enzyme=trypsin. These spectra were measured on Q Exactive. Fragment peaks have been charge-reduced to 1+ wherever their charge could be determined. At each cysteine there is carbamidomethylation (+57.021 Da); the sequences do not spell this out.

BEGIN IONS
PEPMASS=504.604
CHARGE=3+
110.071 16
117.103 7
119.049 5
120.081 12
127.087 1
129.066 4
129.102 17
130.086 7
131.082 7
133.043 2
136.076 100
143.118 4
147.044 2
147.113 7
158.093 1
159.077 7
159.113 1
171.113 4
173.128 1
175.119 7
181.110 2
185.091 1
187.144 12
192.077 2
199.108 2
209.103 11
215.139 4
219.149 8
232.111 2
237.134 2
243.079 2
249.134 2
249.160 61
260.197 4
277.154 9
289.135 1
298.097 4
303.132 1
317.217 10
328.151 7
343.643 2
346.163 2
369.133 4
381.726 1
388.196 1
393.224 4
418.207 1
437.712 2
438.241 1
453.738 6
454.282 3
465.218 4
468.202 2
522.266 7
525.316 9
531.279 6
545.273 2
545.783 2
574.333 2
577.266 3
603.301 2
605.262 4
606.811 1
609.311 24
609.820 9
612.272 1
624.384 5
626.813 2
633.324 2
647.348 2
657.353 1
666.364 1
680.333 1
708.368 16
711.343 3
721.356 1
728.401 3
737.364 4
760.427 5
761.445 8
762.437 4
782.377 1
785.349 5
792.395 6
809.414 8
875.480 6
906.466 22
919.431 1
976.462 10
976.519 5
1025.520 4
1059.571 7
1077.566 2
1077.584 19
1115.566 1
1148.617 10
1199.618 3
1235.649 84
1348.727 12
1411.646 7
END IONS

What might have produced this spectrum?
YLSATTNHVAHGLK
Estimated confidence: very strong

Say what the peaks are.
110.071 (imm H); 129.102 (y1-H2O+); 130.086 (y1-NH3+); 131.082 (int. SA-CO); 136.076 (imm Y); 143.118 (int. VA-CO); 147.113 (y1+); 159.077 (int. SA); 159.113 (y3++); 171.113 (int. VA); 181.110 (int. AH-CO); 209.103 (int. AH); 237.134 (int. HV); 249.160 (a2+); 260.197 (y2+); 277.154 (b2+); 317.217 (y3+); 438.241 (y8++); 454.282 (y4+); 525.316 (y5+); 609.311 (y12-H2O++); 609.820 (y12-NH3++); 624.384 (y6+); 626.813 (b12++); 666.364 (y13-NH3++); 761.445 (y7+); 875.480 (y8+); 976.519 (y9+); 1059.571 (y10-H2O+); 1077.584 (y10+); 1148.617 (y11+); 1235.649 (y12+); 1348.727 (y13+)

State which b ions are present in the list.
b2 and b12.

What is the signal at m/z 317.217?
Identity of m/z 317.217: y3+ - the last 3 residues (GLK), charge 1+.